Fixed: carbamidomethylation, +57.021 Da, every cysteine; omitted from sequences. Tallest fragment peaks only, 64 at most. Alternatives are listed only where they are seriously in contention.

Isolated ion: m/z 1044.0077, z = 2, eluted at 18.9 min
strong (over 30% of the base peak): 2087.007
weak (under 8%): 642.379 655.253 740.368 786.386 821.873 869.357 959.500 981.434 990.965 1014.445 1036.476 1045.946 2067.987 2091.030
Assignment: HLDCENVIFTTDPVEAVK, probability 60%
Measured neutral mass: 2086.001 Da
Annotated peaks: precursor at 2087.007, y6 at 642.379, y9 at 959.500, b8 at 981.434, b5 at 655.253

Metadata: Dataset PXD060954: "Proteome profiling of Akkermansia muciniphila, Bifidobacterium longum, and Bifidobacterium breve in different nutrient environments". Material from Akkermansia muciniphila ATCC BAA-835 was analysed. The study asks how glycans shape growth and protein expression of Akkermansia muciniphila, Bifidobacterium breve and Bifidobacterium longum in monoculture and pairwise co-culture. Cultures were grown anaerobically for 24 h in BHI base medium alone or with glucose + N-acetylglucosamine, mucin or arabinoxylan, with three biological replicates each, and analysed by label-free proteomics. Sample details: strain: ATCC BAA-835; treatment: monoculture; medium: BHI base medium; material: cell pellet; time: 24 h. Digestion of the proteins employed trypsin. The mass spectrometer used for acquisition was timsTOF Pro.